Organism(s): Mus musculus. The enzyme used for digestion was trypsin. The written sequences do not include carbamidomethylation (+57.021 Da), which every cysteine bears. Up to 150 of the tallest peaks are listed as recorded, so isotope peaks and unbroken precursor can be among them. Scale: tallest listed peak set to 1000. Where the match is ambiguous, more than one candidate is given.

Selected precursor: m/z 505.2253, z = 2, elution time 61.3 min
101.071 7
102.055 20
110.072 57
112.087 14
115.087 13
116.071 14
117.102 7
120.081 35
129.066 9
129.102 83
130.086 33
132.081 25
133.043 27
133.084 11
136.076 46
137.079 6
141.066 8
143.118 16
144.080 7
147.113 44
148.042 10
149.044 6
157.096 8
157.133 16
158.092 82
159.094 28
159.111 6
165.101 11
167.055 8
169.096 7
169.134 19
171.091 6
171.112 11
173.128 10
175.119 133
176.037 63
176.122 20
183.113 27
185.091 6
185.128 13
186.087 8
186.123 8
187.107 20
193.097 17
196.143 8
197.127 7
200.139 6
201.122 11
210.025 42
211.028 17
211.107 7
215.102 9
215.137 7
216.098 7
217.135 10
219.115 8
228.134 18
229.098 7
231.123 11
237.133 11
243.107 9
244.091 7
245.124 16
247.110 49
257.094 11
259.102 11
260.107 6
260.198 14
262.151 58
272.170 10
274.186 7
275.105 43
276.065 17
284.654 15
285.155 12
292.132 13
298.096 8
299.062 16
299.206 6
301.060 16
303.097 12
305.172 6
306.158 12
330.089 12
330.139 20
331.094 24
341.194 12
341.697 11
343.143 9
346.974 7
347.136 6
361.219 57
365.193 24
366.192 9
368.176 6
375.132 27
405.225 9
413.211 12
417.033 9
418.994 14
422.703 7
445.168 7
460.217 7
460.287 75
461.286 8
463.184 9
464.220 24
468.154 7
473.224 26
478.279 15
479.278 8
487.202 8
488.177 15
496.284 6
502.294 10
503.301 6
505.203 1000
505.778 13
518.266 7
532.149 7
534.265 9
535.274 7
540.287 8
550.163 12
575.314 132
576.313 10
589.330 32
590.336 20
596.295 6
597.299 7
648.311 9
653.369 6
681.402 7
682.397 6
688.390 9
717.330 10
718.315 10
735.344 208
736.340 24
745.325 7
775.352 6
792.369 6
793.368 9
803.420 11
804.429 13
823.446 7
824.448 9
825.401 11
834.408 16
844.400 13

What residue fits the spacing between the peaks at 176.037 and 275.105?
Gap 99.068: valine (V), residue mass 99.068.

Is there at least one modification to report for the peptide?
Yes, it carries formylation on the N-terminus and oxidation on M1.

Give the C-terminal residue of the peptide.
Arginine, i.e. R.

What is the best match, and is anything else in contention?
[Formyl]-M[Oxidation]VCDVVSR (confidence 90%)

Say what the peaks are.
- Imm-R-NH3, 112.087
- Imm-C(cam), 133.043
- a1, 148.042
- y1-NH3, 158.092
- VS-CO internal, 159.111
- VS-H2O internal, 169.096
- y1, 175.119
- b1, 176.037
- y1 isotope, 176.122
- VS internal, 187.107
- b2-CH4SO, 211.107
- DV internal, 215.102
- y2-NH3, 245.124
- a2, 247.110
- b2-H2O, 257.094
- VC internal, 260.107
- y2, 262.151
- b2, 275.105
- CD internal, 276.065
- y3, 361.219
- y6++, 368.176
- VCD internal, 375.132
- y4, 460.287
- y4 isotope, 461.286
- prec-CH4SO++, 473.224
- b4-H2O, 532.149
- b4, 550.163
- y5, 575.314
- y5 isotope, 576.313
- y6-H2O, 717.330
- y6-NH3, 718.315
- y6, 735.344
- y7, 834.408

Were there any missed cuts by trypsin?
The peptide contains none.

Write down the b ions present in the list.
b1, b2 and b4.

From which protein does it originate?
Guanine nucleotide-binding protein G(o) subunit alpha (Gnao1, P18872), residues 106 to 113.